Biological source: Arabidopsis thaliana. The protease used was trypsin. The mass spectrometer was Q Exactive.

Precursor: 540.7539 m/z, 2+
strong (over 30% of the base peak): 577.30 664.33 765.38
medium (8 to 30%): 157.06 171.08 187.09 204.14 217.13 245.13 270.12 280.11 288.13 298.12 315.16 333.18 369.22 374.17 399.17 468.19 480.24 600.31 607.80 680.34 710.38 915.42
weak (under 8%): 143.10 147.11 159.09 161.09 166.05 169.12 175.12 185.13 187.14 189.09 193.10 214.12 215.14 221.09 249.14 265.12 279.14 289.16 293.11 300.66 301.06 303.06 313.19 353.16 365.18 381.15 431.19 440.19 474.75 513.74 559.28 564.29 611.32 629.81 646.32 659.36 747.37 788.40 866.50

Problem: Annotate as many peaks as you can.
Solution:
y(1) +K: 147.11
y(2) +G: 204.14
y(3) +E: 333.18
y(4) +F: 480.24
y(5) +P: 577.30
y(5)²⁺: 289.16
y(6) +S: 664.33
y(7) +T: 765.38
y(3)-H2O: 315.16
y(5)-H2O: 559.28
y(6)-H2O: 646.32
y(7)-H2O: 747.37
b(2)-H2O: 298.12
b(3)-H2O: 399.17
a(2): 288.13
internal-TS-CO: 161.09
internal-TS-H2O: 171.08
internal-TS: 189.09
internal-PF-CO: 217.13
internal-PF: 245.13
internal-PFE: 374.17
internal-PFEG: 431.19
imm(W): 159.09

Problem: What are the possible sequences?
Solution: EWTSPFEGK, probability 99%

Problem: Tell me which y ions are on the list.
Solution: y1, y2, y3, y4, y5, y6 and y7.

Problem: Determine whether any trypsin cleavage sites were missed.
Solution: Zero missed sites.

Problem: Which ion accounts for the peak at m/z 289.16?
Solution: m/z 289.16 is identified as y(5)²⁺, representing the last 5 residues (PFEGK), charge 2+.

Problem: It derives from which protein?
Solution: (thale cress) hypothetical protein (At5g12120, A0A178U7T2), residues 597 to 605; number of other genes with the same peptide: 1.